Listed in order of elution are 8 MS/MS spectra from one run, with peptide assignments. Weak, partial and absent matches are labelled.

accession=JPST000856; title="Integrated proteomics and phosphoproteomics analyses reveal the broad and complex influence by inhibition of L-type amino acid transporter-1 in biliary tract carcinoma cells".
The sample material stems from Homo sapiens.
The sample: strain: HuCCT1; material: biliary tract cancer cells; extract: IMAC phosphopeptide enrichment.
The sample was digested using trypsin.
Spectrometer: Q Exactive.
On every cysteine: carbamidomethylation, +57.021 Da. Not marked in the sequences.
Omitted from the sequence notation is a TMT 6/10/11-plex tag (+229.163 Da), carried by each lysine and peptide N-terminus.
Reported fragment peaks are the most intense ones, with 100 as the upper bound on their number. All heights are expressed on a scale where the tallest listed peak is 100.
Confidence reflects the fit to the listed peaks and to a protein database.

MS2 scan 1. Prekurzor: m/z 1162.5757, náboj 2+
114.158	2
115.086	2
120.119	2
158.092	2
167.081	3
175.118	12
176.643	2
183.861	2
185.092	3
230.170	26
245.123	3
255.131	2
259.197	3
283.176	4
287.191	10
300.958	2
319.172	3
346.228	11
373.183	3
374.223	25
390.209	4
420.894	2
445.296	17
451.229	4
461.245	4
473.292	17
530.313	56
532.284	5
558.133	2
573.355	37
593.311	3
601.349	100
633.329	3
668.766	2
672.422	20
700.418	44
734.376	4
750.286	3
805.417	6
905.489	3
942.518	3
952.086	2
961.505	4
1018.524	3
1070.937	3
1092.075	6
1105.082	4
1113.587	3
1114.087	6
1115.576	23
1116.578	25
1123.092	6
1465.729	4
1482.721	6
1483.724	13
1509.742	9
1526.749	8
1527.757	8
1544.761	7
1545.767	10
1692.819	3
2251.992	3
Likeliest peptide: GSVGAVPSGTS[Phospho]PGGVATTAAAGSR
Confidence: toss-up, 60%
Alternatives: GSVGAVPS[Phospho]GTSPGGVATTAAAGSR, long shot, 25%; GSVGAVPSGT[Phospho]SPGGVATTAAAGSR, long shot, 10%
The fragments leave the site open.
Peak annotations (top candidate): 158.092 (y1-17) | 167.081 (internal-PS-18) | 175.118 (y1) | 185.092 (internal-PS) | 230.170 (cleaved tag) | 245.123 (y2-17) | 259.197 (a1) | 287.191 (b1) | 319.172 (y3) | 346.228 (a2) | 373.183 (y4-17) | 374.223 (b2) | 390.209 (y4) | 445.296 (a3) | 461.245 (y5) | 473.292 (b3) | 530.313 (b4) | 532.284 (y6) | 573.355 (a5) | 601.349 (b5) | 633.329 (y7) | 672.422 (a6) | 700.418 (b6) | 734.376 (y8) | 805.417 (y9) | 961.505 (y11) | 1018.524 (y12) | 1113.587 (prec-98^2) | 1114.087 (prec-98^2 M+1) | 1115.576 (y13) | 1116.578 (y13 M+1) | 1526.749 (y18-98) | 1527.757 (y18-98 M+1)

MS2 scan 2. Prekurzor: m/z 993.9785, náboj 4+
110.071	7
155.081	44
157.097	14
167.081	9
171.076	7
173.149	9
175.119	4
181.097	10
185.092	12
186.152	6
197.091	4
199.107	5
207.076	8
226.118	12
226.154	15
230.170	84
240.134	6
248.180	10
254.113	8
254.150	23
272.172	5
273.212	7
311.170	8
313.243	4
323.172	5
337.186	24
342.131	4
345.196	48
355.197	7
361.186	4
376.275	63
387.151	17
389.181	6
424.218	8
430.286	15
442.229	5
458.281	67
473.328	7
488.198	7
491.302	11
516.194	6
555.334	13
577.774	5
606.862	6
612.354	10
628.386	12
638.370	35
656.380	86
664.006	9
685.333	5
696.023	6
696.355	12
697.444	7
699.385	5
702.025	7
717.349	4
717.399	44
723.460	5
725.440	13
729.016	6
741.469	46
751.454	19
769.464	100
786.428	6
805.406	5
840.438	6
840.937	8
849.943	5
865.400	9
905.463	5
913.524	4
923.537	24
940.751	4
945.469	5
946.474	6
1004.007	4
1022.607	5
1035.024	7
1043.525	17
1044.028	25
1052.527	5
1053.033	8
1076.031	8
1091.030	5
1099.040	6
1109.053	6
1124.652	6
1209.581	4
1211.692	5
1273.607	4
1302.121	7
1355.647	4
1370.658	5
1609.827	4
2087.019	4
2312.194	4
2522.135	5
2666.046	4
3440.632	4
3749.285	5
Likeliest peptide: DLPTIPGVTSPSSDEPPM[Oxidation]EASQSHLRNS[Phospho]PEDK
Confidence: likely, 80%
Alternatives: something else, long shot, 20%
Peak annotations: 110.071 (imm. H) | 155.081 (internal-PG) | 157.097 (internal-GV) | 167.081 (internal-SP-18) | 181.097 (internal-PT-18) | 185.092 (internal-SP) | 199.107 (internal-PT) | 230.170 (cleaved tag) | 254.150 (internal-PGV) | 342.131 (internal-DEP) | 345.196 (b1) | 355.197 (internal-PGVT) | 376.275 (y1) | 387.151 (internal-PSSD) | 430.286 (a2) | 442.229 (internal-PGVTS) | 458.281 (b2) | 491.302 (y2) | 516.194 (internal-PSSDE) | 555.334 (b3) | 577.774 (y7^2) | 628.386 (a4) | 638.370 (b4-18) | 656.380 (b4) | 699.385 (y4-18) | 717.399 (y4) | 741.469 (a5) | 751.454 (b5-18) | 769.464 (b5) | 840.438 (y13-98^2) | 840.937 (y13-98^2 M+1) | 923.537 (b7) | 1022.607 (b8)

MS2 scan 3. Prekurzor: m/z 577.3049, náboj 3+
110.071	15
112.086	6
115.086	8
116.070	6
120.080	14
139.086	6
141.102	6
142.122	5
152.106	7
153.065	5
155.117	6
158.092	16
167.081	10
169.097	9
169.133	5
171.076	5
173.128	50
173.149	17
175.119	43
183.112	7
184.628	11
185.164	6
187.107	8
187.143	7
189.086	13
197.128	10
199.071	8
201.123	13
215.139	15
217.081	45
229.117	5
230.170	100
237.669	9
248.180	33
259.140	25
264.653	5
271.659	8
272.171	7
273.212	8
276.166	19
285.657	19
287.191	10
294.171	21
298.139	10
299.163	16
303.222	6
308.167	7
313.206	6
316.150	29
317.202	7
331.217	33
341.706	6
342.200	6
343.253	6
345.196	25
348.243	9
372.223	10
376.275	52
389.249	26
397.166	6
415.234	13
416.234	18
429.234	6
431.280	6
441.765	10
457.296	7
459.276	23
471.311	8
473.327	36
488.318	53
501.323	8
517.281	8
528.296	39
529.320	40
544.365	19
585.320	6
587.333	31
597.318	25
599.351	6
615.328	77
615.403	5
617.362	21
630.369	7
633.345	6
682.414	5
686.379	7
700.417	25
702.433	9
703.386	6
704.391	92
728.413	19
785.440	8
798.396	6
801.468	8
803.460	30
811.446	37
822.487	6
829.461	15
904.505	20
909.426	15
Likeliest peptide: TQS[Phospho]SLTVSEVLTR
Confidence: very likely, 95%
Share of listed intensity explained: 45%
Peak annotations: 112.086 (imm. R-17) | 158.092 (y1-17) | 175.119 (y1) | 230.170 (cleaved tag) | 259.140 (y2-17) | 276.166 (y2) | 298.139 (internal-VSE-18) | 303.222 (a1) | 316.150 (internal-VSE) | 331.217 (b1) | 342.200 (internal-EVL) | 372.223 (y3-17) | 389.249 (y3) | 429.234 (internal-SEVL) | 431.280 (a2) | 459.276 (b2) | 488.318 (y4) | 528.296 (b3-98) | 599.351 (y5-18) | 615.328 (b4-98) | 617.362 (y5) | 686.379 (y6-18) | 704.391 (y6) | 728.413 (b5-98) | 803.460 (y7) | 829.461 (b6-98) | 904.505 (y8) | 909.426 (b6-18)

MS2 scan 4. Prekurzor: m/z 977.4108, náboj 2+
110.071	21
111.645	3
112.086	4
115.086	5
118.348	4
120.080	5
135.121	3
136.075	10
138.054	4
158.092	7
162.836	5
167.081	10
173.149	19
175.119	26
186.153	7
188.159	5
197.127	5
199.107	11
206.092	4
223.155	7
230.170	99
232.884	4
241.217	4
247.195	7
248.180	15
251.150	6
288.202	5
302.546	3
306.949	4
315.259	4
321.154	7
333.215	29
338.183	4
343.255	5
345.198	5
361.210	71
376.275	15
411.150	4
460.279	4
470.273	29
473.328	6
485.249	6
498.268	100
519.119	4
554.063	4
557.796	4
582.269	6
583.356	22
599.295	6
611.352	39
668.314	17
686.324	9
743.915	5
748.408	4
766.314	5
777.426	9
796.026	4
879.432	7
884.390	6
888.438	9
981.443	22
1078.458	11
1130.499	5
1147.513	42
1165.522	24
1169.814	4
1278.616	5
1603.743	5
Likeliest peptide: MHLPS[Phospho]PTDS[Phospho]NFYR
Confidence: toss-up, 55%
Alternatives: MHLPS[Phospho]PT[Phospho]DSNFYR, toss-up, 40%
The fragments leave the site open.
Peak annotations (top candidate): 110.071 (imm. H) | 112.086 (imm. R-17) | 120.080 (imm. F) | 136.075 (imm. Y) | 158.092 (y1-17) | 175.119 (y1) | 199.107 (internal-PT) | 223.155 (internal-HL-28) | 230.170 (cleaved tag) | 251.150 (internal-HL) | 321.154 (y2-17) | 333.215 (a1) | 338.183 (y2) | 361.210 (b1) | 470.273 (a2) | 485.249 (y3) | 498.268 (b2) | 582.269 (y4-17) | 583.356 (a3) | 599.295 (y4) | 611.352 (b3) | 668.314 (y5-98) | 777.426 (b5-98) | 884.390 (y7-98) | 981.443 (y8-98)

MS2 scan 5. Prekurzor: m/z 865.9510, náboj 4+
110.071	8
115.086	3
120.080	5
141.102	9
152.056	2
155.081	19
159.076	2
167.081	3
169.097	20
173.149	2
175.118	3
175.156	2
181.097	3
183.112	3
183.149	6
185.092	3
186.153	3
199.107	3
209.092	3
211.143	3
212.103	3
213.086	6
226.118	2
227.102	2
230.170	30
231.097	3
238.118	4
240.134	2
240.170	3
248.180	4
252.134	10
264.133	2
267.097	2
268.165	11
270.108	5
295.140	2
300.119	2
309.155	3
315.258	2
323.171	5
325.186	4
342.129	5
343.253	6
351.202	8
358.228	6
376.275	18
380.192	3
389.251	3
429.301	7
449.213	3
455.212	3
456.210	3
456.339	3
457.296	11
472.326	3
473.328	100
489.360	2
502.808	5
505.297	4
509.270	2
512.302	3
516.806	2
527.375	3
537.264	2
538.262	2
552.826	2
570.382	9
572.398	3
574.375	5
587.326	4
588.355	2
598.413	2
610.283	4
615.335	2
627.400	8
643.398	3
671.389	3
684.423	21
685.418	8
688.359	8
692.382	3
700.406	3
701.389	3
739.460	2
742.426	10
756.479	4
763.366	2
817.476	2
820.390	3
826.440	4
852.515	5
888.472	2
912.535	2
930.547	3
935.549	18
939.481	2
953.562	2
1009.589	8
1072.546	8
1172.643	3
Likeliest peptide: AGVLGGPAT[Phospho]PASGPGPASAEPAVTEPGLGPDPK
Confidence: long shot, 30%
Alternatives: AGVLGGPATPAS[Phospho]GPGPASAEPAVTEPGLGPDPK, long shot, 25%; AGVLGGPATPASGPGPAS[Phospho]AEPAVTEPGLGPDPK, long shot, 15%; AGVLGGPATPASGPGPASAEPAVT[Phospho]EPGLGPDPK, long shot, 15%
The fragments leave the site open.
Peak annotations (top candidate): 141.102 (internal-PA-28) | 155.081 (internal-GP) | 159.076 (internal-AS) | 169.097 (internal-PA) | 185.092 (internal-PD-28) | 199.107 (internal-EP-28) | 209.092 (internal-EP-18) | 212.103 (internal-GGP) | 213.086 (internal-PD) | 226.118 (internal-GPA) | 227.102 (internal-EP) | 230.170 (cleaved tag) | 231.097 (internal-TE) | 252.134 (internal-PGP) | 268.165 (internal-PAV) | 270.108 (internal-GPD) | 309.155 (internal-GPGP) | 323.171 (internal-PGPA) | 325.186 (internal-LGGP) | 358.228 (b2) | 376.275 (y1) | 429.301 (a3) | 456.210 (internal-PASAE) | 457.296 (b3) | 473.328 (y2) | 505.297 (y8^2) | 537.264 (internal-PGLGPD) | 570.382 (b4) | 588.355 (y3) | 627.400 (b5) | 684.423 (b6) | 742.426 (y5) | 852.515 (b8) | 888.472 (y16-18^2) | 912.535 (y7) | 935.549 (b9-98) | 1009.589 (y8)

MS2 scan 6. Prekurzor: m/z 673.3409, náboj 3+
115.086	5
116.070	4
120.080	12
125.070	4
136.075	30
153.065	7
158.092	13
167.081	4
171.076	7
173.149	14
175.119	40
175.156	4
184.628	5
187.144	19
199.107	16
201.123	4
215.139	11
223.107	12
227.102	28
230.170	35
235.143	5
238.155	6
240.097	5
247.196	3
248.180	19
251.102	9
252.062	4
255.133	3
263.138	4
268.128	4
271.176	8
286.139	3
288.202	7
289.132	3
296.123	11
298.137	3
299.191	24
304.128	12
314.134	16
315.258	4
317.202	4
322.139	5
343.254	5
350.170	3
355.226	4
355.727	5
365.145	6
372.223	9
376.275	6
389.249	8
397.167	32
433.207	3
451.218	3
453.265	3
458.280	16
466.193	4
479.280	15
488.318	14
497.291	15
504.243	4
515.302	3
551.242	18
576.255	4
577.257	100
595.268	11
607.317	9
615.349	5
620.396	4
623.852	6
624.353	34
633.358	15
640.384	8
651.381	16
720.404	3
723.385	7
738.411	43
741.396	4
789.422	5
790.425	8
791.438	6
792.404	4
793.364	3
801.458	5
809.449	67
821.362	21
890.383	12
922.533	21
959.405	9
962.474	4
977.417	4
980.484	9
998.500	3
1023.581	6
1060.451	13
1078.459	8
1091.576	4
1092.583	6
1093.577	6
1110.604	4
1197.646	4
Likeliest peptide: S[Phospho]PTPESSTIASYVTLR
Confidence: very likely, 95%
Share of listed intensity explained: 64%
Peak annotations: 136.075 (imm. Y) | 158.092 (y1-17) | 175.119 (y1) | 187.144 (internal-TI-28) | 199.107 (internal-PT) | 201.123 (internal-VT) | 215.139 (internal-TI) | 223.107 (internal-SY-28) | 227.102 (internal-PE) | 230.170 (cleaved tag) | 235.143 (internal-YV-28) | 251.102 (internal-SY) | 263.138 (internal-YV) | 271.176 (y2-17) | 288.202 (y2) | 296.123 (internal-PES-18) | 304.128 (internal-ASY-18) | 314.134 (internal-PES) | 322.139 (internal-ASY) | 350.170 (internal-SYV) | 372.223 (y3-17) | 389.249 (y3) | 397.167 (b1) | 451.218 (internal-SYVT) | 488.318 (y4) | 497.291 (b3-98) | 577.257 (b3-18) | 595.268 (b3) | 651.381 (y5) | 720.404 (y6-18) | 723.385 (b5-98) | 738.411 (y6) | 791.438 (y7-18) | 793.364 (a5) | 809.449 (y7) | 821.362 (b5) | 890.383 (b6-18) | 922.533 (y8) | 977.417 (b7-18) | 998.500 (b8-98) | 1023.581 (y9) | 1078.459 (b8-18) | 1093.577 (y10-17) | 1110.604 (y10) | 1197.646 (y11)

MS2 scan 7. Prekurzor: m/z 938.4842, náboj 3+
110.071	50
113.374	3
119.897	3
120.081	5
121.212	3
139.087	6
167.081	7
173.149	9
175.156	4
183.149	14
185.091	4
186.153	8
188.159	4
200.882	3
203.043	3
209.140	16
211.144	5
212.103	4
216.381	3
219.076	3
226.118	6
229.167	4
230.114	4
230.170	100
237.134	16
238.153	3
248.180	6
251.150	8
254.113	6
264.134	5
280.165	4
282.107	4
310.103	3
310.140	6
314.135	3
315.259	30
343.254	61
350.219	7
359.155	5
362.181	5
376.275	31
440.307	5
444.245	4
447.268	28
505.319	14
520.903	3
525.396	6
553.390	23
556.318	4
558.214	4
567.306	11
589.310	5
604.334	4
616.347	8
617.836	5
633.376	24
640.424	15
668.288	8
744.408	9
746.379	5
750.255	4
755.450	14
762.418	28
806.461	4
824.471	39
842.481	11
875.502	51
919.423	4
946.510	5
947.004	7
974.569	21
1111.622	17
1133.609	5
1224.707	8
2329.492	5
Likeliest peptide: LPISDS[Phospho]PPDTQEIHVIEQEK
Confidence: very likely, 95%
Share of listed intensity explained: 75%
Peak annotations: 110.071 (imm. H) | 183.149 (internal-PI-28) | 209.140 (internal-HV-28) | 211.144 (internal-PI) | 212.103 (internal-TQ-18) | 230.114 (internal-TQ) | 230.170 (cleaved tag) | 237.134 (internal-HV) | 251.150 (internal-IH) | 310.140 (internal-PPD) | 314.135 (internal-PDT) | 315.259 (a1) | 343.254 (b1) | 350.219 (internal-IHV) | 359.155 (internal-TQE) | 376.275 (y1) | 440.307 (b2) | 505.319 (y2) | 525.396 (a3) | 553.390 (b3) | 556.318 (y7^2) | 616.347 (y3-17) | 633.376 (y3) | 640.424 (b4) | 668.288 (internal-PPDTQE) | 744.408 (y4-18) | 755.450 (b5) | 762.418 (y4) | 824.471 (b6-98) | 875.502 (y5) | 974.569 (y6) | 1111.622 (y7) | 1133.609 (b9-98) | 1224.707 (y8)

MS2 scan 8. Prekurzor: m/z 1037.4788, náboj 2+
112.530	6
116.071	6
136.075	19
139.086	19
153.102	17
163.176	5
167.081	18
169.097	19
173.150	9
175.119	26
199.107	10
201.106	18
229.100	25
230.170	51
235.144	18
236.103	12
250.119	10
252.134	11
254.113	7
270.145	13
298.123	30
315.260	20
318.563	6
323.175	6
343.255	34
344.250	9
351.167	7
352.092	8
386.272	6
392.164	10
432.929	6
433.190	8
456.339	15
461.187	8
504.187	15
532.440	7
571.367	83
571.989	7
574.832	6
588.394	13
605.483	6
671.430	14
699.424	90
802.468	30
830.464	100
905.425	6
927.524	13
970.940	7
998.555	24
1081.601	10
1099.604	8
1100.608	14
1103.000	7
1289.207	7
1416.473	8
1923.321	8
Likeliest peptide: ILDQMPATPSS[Phospho]PMYVD
Confidence: likely, 80%
Alternatives: ILDQMPATPS[Phospho]SPMYVD, long shot, 15%
The fragments leave the site open.
Peak annotations (top candidate): 136.075 (imm. Y) | 169.097 (internal-PA) | 199.107 (internal-TP) | 201.106 (internal-MP-28) | 229.100 (internal-MP) | 230.170 (cleaved tag) | 252.134 (internal-PAT-18) | 270.145 (internal-PAT) | 315.260 (a1) | 343.255 (b1) | 352.092 (internal-PSS[Phospho]) | 392.164 (internal-PMY) | 456.339 (b2) | 571.367 (b3) | 671.430 (a4) | 699.424 (b4) | 802.468 (a5) | 830.464 (b5) | 927.524 (b6) | 998.555 (b7) | 1081.601 (b8-18) | 1099.604 (b8)